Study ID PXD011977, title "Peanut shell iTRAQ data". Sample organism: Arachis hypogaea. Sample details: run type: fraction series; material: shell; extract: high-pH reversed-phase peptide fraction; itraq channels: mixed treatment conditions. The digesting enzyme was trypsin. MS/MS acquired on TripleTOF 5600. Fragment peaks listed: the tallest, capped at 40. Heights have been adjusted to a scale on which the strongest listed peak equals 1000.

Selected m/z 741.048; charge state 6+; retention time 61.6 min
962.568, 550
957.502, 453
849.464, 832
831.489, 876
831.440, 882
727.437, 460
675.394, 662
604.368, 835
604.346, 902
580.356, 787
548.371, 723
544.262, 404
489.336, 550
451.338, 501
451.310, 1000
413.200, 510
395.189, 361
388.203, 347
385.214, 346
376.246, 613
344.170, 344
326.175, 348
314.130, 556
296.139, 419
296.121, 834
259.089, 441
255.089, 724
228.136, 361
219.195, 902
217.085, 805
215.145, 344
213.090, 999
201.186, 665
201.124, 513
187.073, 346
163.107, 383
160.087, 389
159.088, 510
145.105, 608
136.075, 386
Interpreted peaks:
| m/z | ion |
|---|---|
| 451.310 | y1 +K[iTRAQ8plex] |
| 580.356 | y2 +E |
| 727.437 | y3 +F |
| 957.502 | y5 +DD |
| 376.246 | b1 +[iTRAQ8plex]-A |
| 489.336 | b2 +L |
| 604.368 | b3 +D |
| 675.394 | b4 +A |
| 849.464 | b6 +SS |
| 544.262 | y6-NH3^2+ |
| 831.440 | b6-H2O |
Top candidate: [iTRAQ8plex]-ALDASSIQTASTTELDAVSAFSEIVPDTVIFDDFEK[iTRAQ8plex] (0.90)
Chemical formula: C183[13C]14H310N44[15N]2O69 | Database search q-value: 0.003 | Neutral mass: 4440.244 Da | Cleavage: one end was not made by the enzyme